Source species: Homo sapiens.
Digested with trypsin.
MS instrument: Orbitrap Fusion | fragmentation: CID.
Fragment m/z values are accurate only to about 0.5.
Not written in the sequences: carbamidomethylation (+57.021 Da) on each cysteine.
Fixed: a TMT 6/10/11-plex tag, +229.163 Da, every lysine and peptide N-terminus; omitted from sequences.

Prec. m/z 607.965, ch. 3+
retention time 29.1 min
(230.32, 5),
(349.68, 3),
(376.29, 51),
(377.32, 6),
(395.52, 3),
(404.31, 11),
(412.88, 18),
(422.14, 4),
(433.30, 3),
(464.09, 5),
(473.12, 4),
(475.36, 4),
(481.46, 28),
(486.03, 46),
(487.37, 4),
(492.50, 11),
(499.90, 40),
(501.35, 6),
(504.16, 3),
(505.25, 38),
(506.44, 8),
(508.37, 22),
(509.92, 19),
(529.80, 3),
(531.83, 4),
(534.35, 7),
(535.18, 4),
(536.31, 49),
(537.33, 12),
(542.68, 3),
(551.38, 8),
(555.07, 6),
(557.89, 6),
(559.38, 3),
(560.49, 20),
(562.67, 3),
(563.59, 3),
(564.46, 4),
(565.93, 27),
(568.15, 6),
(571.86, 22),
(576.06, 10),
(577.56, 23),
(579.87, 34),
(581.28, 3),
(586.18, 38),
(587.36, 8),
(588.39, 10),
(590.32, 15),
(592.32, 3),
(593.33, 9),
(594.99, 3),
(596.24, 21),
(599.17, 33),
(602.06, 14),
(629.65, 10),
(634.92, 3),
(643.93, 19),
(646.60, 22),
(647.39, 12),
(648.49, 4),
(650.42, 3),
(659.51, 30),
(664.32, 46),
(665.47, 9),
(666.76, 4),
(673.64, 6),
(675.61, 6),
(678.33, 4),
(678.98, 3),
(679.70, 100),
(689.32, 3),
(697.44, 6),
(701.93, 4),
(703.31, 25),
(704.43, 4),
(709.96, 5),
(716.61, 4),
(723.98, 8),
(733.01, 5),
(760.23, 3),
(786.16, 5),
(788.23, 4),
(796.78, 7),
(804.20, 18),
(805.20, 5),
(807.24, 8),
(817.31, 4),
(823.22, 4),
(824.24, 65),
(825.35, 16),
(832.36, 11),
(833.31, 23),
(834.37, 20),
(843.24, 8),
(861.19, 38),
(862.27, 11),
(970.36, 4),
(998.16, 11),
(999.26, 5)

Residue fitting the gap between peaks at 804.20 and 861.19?
Observed difference: 56.99. Matching residue: glycine (G). Residue mass: 57.02.

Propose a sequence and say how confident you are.
CDVVTGHCQCK
Est. probability: 0.99

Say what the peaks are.
y1 at 376.29, y2 at 536.31, y3 at 664.32, y4 at 824.24, y4^2 at 412.88, y5^2 at 481.46, y6^2 at 509.92, y7^2 at 560.49, y9^2 at 659.51, b2 at 505.25, b4 at 703.31, b5 at 804.20, b6 at 861.19, b7^2 at 499.90, b8^2 at 579.87, b9^2 at 643.93, y4-NH3 at 807.24, y7-H2O^2 at 551.38, b3-H2O at 586.18, precursor-H2O^3 at 602.06, y1 iso1 at 377.32, b2 iso1 at 506.44, y2 iso1 at 537.33, b3-H2O iso1 at 587.36, y3 iso1 at 665.47, b4 iso1 at 704.43, b5 iso1 at 805.20, y4 iso1 at 825.35, b6 iso1 at 862.27

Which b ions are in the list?
b2, b4, b5, b6, b7, b8 and b9.

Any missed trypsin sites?
Missed cleavages: none.